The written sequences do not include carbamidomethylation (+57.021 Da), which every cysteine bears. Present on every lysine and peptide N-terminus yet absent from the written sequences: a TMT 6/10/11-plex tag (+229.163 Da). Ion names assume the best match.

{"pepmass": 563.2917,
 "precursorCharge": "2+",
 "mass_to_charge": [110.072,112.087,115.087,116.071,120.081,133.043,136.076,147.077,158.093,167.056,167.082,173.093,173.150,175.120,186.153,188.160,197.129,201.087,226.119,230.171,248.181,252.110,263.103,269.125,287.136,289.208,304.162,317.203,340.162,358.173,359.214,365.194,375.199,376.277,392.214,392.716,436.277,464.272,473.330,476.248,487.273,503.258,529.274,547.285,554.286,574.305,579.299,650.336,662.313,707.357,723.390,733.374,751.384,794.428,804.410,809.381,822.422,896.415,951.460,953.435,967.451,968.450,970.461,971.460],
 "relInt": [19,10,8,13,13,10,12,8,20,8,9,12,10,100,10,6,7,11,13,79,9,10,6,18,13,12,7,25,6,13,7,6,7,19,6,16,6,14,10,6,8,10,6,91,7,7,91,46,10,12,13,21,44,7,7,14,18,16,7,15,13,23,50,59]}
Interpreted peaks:
175.120 → y1 +R
304.162 → y2 +E
375.199 → y3 +A
476.248 → y4 +T
547.285 → y5 +A
662.313 → y6 +N[+0.9840]
809.381 → y7 +F
317.203 → b1 +S
464.272 → b2 +F
579.299 → b3 +N[+0.9840]
650.336 → b4 +A
751.384 → b5 +T
822.422 → b6 +A
951.460 → b7 +E
158.093 → y1-NH3
287.136 → y2-NH3
358.173 → y3-NH3
529.274 → y5-H2O
733.374 → b5-H2O
804.410 → b6-H2O
289.208 → a1
436.277 → a2
723.390 → a5
794.428 → a6
554.286 → prec-H2O(2+)
173.093 → internal-AT
201.087 → internal-AE
263.103 → internal-FN[+0.9840]
112.087 → imm R-NH3
120.081 → imm F
230.171 → cleaved tag
Call: SFN[+0.9840]ATAER
Certainty: very high, 99%
Lower-ranked matches: none
Theoretical neutral mass: 1124.5665 Da | Mass error: +2.1 ppm | Source protein: Neural cell adhesion molecule 2 (Ncam2, O35136) | Protein positions: 217-224 | Neutral mass: 1124.569 Da | Order taken from the database: none

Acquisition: The sample is from Mus musculus. Sample conditions: strain: C57BL/6J; material: pancreatic islets.